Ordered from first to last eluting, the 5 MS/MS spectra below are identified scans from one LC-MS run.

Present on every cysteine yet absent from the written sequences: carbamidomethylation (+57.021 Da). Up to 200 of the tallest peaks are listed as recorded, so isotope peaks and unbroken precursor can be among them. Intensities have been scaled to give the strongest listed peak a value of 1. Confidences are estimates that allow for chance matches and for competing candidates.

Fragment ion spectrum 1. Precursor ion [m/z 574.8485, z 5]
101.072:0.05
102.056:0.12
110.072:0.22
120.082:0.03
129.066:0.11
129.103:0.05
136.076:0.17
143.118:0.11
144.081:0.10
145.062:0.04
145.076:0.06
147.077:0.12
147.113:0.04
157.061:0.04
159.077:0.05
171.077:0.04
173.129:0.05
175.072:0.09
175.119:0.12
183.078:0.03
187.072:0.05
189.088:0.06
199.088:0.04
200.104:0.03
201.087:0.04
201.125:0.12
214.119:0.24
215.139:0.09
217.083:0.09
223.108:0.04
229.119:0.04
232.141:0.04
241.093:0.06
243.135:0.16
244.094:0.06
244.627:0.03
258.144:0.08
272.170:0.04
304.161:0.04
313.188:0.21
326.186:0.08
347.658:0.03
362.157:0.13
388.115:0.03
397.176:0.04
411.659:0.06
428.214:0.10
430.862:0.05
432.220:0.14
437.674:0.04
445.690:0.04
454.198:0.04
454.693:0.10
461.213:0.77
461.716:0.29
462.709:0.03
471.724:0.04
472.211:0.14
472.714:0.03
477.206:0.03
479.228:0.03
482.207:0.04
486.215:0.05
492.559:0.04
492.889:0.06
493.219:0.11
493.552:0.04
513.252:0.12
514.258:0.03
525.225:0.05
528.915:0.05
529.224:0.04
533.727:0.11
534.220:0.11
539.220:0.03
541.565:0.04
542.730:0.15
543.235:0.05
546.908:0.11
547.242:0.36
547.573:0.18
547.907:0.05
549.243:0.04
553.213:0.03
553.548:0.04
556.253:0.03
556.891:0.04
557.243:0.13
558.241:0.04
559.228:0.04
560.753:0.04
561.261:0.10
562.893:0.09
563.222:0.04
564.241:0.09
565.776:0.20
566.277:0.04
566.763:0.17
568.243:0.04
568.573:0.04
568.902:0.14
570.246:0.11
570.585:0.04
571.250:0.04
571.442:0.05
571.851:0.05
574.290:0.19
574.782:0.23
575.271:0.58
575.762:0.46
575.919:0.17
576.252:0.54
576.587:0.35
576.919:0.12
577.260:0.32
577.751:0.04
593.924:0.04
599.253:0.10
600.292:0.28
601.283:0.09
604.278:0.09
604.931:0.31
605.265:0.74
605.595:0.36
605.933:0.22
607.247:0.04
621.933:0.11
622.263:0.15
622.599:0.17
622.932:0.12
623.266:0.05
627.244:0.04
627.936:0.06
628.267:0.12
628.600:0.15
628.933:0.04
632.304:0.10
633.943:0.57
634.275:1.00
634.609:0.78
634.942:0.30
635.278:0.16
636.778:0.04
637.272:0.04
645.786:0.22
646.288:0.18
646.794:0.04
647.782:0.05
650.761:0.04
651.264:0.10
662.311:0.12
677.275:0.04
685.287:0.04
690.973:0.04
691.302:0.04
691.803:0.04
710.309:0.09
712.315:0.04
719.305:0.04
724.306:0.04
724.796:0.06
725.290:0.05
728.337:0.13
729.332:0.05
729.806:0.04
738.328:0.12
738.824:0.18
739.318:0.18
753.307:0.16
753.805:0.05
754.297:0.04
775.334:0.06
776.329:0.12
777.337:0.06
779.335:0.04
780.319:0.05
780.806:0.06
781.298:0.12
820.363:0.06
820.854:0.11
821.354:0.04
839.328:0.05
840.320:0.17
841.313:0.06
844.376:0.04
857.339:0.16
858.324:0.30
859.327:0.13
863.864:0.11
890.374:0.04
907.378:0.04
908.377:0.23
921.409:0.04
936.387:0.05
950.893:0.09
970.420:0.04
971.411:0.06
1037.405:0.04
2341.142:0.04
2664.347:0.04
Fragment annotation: 175.119 y1, 232.141 y2, 513.252 y5, 600.292 y6, 728.337 y7, 645.786 y13^2, 430.862 y13^3, 710.309 y14^2, 738.824 y15^2, 492.889 y15^3, 820.363 y16^2, 547.242 y16^3, 863.864 y17^2, 907.378 y18^2, 605.265 y18^3, 950.893 y19^2, 634.275 y19^3, 690.973 y21^3, 217.083 b2, 482.207 b4, 539.220 b5, 857.339 b9, 970.420 b10, 529.224 b11^2, 636.778 y13-18^2, 637.272 y13-17^2, 729.806 y15-18^2, 839.328 b9-18, 840.320 b9-17, 477.206 b10-17^2, 564.241 b12-17^2, 189.088 a2, 571.442 prec-17^5, 258.144 int(SGL), 101.072 Imm-Q, 102.056 Imm-E, 110.072 Imm-H, 136.076 Imm-Y, 514.258 y5 iso1, 547.573 y16^3 iso1, 547.907 y16^3 iso2, 605.595 y18^3 iso1, 605.933 y18^3 iso2, 634.609 y19^3 iso1, 634.942 y19^3 iso2, 635.278 y19^3 iso3, 646.288 y13^2 iso1, 646.794 y13^2 iso2, 691.302 y21^3 iso1
ID: SEQHGSSSGLSSSYGQ[Deamidated]HGSGSHQSSGHGR
Posterior probability: 0.85
Alternatives: -

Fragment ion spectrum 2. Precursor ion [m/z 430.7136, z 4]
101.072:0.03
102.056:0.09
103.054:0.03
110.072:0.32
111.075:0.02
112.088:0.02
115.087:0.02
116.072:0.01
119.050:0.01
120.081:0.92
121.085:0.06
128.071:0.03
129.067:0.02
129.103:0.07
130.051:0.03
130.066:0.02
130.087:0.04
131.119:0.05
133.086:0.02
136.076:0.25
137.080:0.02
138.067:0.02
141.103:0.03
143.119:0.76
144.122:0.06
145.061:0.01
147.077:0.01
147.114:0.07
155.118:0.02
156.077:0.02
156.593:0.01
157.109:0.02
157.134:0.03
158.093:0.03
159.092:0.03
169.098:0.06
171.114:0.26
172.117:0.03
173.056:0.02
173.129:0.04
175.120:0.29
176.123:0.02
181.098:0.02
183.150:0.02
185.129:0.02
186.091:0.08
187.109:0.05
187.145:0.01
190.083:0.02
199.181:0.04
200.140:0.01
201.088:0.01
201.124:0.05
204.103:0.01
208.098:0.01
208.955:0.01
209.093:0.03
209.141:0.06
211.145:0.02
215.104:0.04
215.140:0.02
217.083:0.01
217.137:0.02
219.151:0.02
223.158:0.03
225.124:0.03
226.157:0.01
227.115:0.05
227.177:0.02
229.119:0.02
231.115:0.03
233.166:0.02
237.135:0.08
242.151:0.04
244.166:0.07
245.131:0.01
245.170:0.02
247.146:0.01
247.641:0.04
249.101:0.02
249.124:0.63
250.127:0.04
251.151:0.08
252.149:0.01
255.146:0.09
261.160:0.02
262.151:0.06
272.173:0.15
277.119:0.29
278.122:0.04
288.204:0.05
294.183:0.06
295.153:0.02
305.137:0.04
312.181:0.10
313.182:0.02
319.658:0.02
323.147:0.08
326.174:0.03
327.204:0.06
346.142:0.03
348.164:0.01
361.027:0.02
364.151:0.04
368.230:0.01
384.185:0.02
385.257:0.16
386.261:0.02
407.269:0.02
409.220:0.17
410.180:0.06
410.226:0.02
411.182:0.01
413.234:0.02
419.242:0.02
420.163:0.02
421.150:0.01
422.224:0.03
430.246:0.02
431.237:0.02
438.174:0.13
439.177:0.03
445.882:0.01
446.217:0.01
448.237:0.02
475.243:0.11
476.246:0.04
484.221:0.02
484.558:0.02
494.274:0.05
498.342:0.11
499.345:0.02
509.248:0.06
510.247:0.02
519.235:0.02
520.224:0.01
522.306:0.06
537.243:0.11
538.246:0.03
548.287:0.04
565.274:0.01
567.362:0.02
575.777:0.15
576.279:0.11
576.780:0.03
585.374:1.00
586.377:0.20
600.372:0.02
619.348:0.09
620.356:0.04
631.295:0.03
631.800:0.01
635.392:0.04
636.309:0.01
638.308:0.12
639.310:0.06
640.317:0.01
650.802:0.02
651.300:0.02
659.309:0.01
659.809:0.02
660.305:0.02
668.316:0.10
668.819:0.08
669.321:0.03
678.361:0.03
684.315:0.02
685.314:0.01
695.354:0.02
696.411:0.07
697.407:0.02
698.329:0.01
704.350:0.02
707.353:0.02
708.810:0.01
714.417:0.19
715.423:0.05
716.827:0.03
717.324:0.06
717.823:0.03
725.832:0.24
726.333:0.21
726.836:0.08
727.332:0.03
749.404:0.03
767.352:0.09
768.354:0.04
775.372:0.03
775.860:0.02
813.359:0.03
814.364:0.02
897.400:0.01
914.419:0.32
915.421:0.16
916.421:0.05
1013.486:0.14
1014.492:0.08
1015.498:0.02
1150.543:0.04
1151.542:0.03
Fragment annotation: 175.120 y1, 312.181 y2, 156.593 y2^2, 475.243 y3, 638.308 y4, 319.658 y4^2, 767.352 y5, 914.419 y6, 1013.486 y7, 1150.543 y8, 575.777 y8^2, 668.316 y10^2, 445.882 y10^3, 725.832 y11^2, 484.221 y11^3, 775.372 y12^2, 171.114 b2, 707.353 b7, 157.109 y1-18, 158.093 y1-17, 295.153 y2-17, 897.400 y6-17, 631.295 y9-17^2, 659.309 y10-18^2, 659.809 y10-17^2, 716.827 y11-18^2, 717.324 y11-17^2, 143.119 a2, 145.061 int(DG-28), 173.056 int(DG), 187.109 int(VD-28), 209.141 int(HV-28), 215.104 int(VD), 219.151 int(VF-28), 237.135 int(HV), 247.146 int(VF), 249.124 int(FE-28), 277.119 int(FE), 323.147 int(GQH), 438.174 int(DGQH), 101.072 Imm-Q, 102.056 Imm-E, 110.072 Imm-H, 112.088 Imm-R-17, 120.081 Imm-F, 136.076 Imm-Y, 111.075 Imm-H iso1, 121.085 Imm-F iso1, 137.080 Imm-Y iso1, 144.122 a2 iso1, 172.117 b2 iso1, 176.123 y1 iso1, 250.127 int(FE-28) iso1, 278.122 int(FE) iso1, 313.182 y2 iso1, 439.177 int(DGQH) iso1, 446.217 y10^3 iso1, 476.246 y3 iso1, 484.558 y11^3 iso1, 576.279 y8^2 iso1, 576.780 y8^2 iso2, 631.800 y9-17^2 iso1, 639.310 y4 iso1, 640.317 y4 iso2, 660.305 y10-17^2 iso1, 668.819 y10^2 iso1, 669.321 y10^2 iso2, 717.823 y11-17^2 iso1, 726.333 y11^2 iso1, 726.836 y11^2 iso2, 727.332 y11^2 iso3, 768.354 y5 iso1, 915.421 y6 iso1, 916.421 y6 iso2, 1014.492 y7 iso1, 1015.498 y7 iso2, 1151.542 y8 iso1
ID: VAVDGQHVFEYYHR
Posterior probability: 0.99
Alternatives: -

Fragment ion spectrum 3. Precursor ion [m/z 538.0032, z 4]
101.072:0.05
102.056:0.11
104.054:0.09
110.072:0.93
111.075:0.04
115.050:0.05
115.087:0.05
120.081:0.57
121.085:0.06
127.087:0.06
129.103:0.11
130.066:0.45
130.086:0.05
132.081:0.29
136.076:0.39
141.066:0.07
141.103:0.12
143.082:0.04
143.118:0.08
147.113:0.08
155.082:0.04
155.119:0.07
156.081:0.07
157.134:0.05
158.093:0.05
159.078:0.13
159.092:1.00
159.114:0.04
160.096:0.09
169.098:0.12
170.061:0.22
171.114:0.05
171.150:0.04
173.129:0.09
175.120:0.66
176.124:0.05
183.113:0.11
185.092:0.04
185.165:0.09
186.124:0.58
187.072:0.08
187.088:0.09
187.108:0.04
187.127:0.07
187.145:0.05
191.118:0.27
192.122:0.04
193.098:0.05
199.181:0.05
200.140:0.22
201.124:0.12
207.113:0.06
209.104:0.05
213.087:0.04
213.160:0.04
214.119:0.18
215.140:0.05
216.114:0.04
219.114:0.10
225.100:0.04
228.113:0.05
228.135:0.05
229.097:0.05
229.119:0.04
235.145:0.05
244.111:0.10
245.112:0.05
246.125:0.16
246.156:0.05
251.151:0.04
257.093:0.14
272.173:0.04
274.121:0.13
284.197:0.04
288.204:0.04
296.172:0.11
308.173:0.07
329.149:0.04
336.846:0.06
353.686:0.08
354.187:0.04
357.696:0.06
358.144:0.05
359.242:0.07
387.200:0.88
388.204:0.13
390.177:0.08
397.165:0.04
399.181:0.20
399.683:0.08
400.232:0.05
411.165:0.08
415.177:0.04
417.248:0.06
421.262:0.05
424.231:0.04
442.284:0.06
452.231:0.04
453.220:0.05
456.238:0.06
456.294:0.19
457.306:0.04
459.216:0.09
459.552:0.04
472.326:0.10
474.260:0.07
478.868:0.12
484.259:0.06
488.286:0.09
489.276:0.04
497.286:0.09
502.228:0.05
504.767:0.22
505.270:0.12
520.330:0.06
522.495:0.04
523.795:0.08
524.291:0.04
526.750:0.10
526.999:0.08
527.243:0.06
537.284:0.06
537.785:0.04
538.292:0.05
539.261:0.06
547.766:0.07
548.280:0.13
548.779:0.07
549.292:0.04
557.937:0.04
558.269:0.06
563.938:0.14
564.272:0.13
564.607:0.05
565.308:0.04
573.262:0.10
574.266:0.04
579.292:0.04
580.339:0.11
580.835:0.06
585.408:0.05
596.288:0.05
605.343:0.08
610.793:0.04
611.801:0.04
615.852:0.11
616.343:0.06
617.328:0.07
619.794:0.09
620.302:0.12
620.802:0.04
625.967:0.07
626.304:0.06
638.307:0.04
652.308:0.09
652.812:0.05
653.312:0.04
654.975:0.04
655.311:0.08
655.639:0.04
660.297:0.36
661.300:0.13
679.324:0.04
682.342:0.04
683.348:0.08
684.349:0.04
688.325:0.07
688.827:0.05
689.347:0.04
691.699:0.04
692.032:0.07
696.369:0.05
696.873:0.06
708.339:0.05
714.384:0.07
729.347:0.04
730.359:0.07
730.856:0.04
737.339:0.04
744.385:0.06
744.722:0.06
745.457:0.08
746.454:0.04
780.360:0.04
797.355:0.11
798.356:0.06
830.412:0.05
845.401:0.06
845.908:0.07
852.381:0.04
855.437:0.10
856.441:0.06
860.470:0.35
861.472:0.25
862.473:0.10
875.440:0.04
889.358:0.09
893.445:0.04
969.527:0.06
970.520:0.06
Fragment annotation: 175.120 y1, 387.200 y3, 502.228 y4, 573.262 y5, 660.297 y6, 797.355 y7, 399.181 y7^2, 547.766 y10^2, 619.794 y12^2, 688.325 y13^2, 459.216 y13^3, 845.401 y17^2, 563.938 y17^3, 625.967 y18^3, 654.975 y19^3, 274.121 b2, 158.093 y1-17, 390.177 y7-18^2, 610.793 y12-18^2, 679.324 y13-18^2, 246.125 a2, 308.173 int(LHG), 329.149 int(GSPS), 411.165 int(HSAD), 110.072 Imm-H, 159.092 Imm-W, 111.075 Imm-H iso1, 160.096 Imm-W iso1, 176.124 y1 iso1, 388.204 y3 iso1, 399.683 y7^2 iso1, 459.552 y13^3 iso1, 564.272 y17^3 iso1, 564.607 y17^3 iso2, 574.266 y5 iso1, 626.304 y18^3 iso1, 655.311 y19^3 iso1, 655.639 y19^3 iso2, 661.300 y6 iso1, 688.827 y13^2 iso1, 798.356 y7 iso1, 845.908 y17^2 iso1
ID: WSWGGSLHGSPSIHSADPDR
Posterior probability: 0.99
Alternatives: -

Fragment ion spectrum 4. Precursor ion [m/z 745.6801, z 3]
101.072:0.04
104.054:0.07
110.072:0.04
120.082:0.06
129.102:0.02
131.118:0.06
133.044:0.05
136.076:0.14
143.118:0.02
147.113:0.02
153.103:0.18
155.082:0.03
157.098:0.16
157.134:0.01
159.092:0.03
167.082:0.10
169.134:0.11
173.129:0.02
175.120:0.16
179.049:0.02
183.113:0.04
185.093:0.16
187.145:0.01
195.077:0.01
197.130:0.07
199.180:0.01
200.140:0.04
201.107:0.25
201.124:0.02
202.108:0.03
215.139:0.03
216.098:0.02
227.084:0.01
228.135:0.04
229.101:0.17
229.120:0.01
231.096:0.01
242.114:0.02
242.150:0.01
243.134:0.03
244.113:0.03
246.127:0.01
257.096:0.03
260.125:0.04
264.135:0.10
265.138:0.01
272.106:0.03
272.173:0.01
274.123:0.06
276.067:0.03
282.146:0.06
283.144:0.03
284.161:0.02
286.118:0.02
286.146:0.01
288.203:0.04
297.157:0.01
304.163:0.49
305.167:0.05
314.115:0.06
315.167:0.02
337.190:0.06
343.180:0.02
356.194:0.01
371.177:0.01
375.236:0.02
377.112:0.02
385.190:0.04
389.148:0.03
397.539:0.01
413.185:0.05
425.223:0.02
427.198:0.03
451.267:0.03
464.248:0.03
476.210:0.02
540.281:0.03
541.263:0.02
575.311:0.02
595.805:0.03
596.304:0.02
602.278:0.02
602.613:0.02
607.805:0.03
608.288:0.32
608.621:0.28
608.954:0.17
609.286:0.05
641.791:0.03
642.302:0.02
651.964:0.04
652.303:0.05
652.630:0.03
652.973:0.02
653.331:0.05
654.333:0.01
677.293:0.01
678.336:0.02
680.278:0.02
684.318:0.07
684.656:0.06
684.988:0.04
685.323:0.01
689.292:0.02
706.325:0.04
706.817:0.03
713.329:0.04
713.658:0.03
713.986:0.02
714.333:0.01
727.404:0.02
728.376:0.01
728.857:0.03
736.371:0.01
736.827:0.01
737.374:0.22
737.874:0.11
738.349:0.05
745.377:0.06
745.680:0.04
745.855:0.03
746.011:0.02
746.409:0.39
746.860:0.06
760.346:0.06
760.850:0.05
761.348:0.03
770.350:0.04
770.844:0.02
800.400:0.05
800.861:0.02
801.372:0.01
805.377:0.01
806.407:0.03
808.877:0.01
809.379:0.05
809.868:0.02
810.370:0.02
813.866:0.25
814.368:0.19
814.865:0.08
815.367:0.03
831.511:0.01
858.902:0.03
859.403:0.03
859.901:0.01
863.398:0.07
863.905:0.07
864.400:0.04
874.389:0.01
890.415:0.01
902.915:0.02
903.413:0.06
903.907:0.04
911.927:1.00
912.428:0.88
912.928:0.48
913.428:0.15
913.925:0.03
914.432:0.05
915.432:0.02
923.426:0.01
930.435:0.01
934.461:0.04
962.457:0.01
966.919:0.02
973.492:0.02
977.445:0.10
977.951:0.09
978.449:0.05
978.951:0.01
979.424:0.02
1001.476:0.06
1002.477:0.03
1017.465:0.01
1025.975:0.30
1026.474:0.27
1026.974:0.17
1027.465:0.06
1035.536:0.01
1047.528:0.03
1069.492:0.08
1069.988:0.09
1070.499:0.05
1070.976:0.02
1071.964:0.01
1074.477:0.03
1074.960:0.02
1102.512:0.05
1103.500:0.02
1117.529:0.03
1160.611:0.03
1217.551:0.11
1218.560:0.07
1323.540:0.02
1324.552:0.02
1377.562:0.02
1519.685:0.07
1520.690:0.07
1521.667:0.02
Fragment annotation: 175.120 y1, 304.163 y2, 476.210 y4, 706.325 y11^2, 770.350 y12^2, 813.866 y13^2, 863.398 y14^2, 911.927 y15^2, 977.445 y16^2, 651.964 y16^3, 1025.975 y17^2, 684.318 y17^3, 1069.492 y18^2, 713.329 y18^3, 185.093 b2, 282.146 b3, 413.185 b4, 728.376 y6-17, 902.915 y15-18^2, 903.413 y15-17^2, 1017.465 y17-17^2, 167.082 b2-18, 264.135 b3-18, 678.336 b7-18, 157.098 a2, 385.190 a4, 745.680 prec^3, 169.134 int(PV-28), 187.145 int(TL-28), 197.130 int(PV), 201.107 int(PM-28), 215.139 int(TL), 216.098 int(SQ), 229.101 int(PM), 231.096 int(ET), 284.161 int(PVS), 297.157 int(VSQ-18), 315.167 int(VSQ), 425.223 int(PMPV), 541.263 int(PVSQE), 101.072 Imm-Q, 104.054 Imm-M, 120.082 Imm-F, 133.044 Imm-C(cam), 202.108 int(PM-28) iso1, 265.138 b3-18 iso1, 305.167 y2 iso1, 652.303 y16^3 iso1, 684.656 y17^3 iso1, 684.988 y17^3 iso2, 685.323 y17^3 iso3, 713.658 y18^3 iso1, 713.986 y18^3 iso2, 746.011 prec^3 iso1, 814.368 y13^2 iso1, 814.865 y13^2 iso2, 815.367 y13^2 iso3, 863.905 y14^2 iso1, 864.400 y14^2 iso2, 903.907 y15-17^2 iso1, 912.428 y15^2 iso1, 912.928 y15^2 iso2, 913.428 y15^2 iso3, 977.951 y16^2 iso1, 978.449 y16^2 iso2, 978.951 y16^2 iso3, 1026.474 y17^2 iso1, 1026.974 y17^2 iso2, 1069.988 y18^2 iso1, 1070.499 y18^2 iso2
ID: PSPMPVSQECFETLRGDER
Posterior probability: 0.99
Alternatives: -

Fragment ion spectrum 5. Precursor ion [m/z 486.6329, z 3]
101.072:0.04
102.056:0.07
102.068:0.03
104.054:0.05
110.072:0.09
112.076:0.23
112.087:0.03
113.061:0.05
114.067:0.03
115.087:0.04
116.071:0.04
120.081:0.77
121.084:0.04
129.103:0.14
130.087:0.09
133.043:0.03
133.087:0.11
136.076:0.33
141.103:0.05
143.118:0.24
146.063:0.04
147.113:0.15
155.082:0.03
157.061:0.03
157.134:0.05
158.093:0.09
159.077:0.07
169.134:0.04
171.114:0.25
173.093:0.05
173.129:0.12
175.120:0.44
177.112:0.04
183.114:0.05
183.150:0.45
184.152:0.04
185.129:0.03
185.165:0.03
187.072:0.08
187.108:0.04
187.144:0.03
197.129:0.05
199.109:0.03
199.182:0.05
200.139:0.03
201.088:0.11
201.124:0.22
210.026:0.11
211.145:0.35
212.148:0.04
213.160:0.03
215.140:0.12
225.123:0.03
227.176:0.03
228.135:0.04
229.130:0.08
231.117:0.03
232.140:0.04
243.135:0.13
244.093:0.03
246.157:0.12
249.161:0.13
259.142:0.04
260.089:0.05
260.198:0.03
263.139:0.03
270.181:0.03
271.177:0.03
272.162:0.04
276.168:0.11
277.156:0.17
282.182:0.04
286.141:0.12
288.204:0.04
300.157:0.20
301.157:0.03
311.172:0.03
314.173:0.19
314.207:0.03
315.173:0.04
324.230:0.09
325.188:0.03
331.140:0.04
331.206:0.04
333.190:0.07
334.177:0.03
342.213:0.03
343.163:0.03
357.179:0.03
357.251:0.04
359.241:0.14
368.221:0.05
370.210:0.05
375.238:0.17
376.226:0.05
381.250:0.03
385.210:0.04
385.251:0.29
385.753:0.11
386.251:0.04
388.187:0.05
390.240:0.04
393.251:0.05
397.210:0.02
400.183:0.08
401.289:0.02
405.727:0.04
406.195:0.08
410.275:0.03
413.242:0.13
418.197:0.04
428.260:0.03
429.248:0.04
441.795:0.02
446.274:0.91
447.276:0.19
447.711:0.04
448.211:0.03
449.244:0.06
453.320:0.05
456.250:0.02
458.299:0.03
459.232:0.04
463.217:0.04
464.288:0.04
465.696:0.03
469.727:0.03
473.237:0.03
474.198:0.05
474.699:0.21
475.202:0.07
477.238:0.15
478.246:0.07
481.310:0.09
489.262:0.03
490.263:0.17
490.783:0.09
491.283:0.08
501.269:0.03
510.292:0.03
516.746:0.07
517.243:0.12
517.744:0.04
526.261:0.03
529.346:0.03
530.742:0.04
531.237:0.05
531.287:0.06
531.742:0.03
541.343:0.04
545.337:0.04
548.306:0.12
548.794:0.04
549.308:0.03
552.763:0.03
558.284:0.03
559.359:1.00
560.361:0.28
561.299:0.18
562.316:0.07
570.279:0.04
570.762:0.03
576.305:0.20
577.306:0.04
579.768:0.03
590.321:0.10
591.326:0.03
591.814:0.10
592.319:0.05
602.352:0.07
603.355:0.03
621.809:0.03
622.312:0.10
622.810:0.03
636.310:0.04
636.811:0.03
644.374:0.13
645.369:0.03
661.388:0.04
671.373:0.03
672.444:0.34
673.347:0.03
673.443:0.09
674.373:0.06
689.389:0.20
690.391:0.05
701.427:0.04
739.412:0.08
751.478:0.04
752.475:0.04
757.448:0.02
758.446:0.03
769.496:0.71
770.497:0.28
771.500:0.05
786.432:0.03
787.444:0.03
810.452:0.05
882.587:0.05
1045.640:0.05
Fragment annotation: 175.120 y1, 246.157 y2, 359.241 y3, 446.274 y4, 559.359 y5, 672.444 y6, 769.496 y7, 385.251 y7^2, 882.587 y8, 441.795 y8^2, 1045.640 y9, 171.114 b2, 300.157 b3, 413.242 b4, 576.305 b5, 689.389 b6, 158.093 y1-17, 229.130 y2-17, 342.213 y3-17, 428.260 y4-18, 429.248 y4-17, 541.343 y5-18, 271.177 y5-18^2, 671.373 b6-18, 143.118 a2, 272.162 a3, 548.306 a5, 157.134 int(IA-28), 173.093 int(AE-28), 173.129 int(LS-28), 183.114 int(LS-18), 183.150 int(LP-28), 185.129 int(IA), 199.182 int(LL-28), 201.088 int(AE), 201.124 int(LS), 211.145 int(LP), 215.140 int(EL-28), 225.123 int(EL-18), 227.176 int(LL), 243.135 int(EL), 249.161 int(LY-28), 277.156 int(LY), 314.173 int(AEL), 314.207 int(LLS), 324.230 int(LPL), 390.240 int(LYL), 477.238 int(AELY), 102.056 Imm-E, 112.087 Imm-R-17, 136.076 Imm-Y, 184.152 int(LP-28) iso1, 212.148 int(LP) iso1, 301.157 b3 iso1, 315.173 int(AEL) iso1, 385.753 y7^2 iso1, 386.251 y7^2 iso2, 447.276 y4 iso1, 478.246 int(AELY) iso1, 549.308 a5 iso1, 560.361 y5 iso1, 577.306 b5 iso1, 673.443 y6 iso1, 690.391 b6 iso1, 770.497 y7 iso1, 771.500 y7 iso2
ID: VAELYLPLLSIAR
Posterior probability: 0.99
Alternatives: -

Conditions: Material from Homo sapiens was analysed. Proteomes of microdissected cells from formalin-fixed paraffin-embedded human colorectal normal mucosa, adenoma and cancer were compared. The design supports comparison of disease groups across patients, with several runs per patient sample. Sample conditions: material: colorectal tissue, microdissected cells (FFPE); clinical group: cancer. The protease used was trypsin. Fragmentation mode: HCD.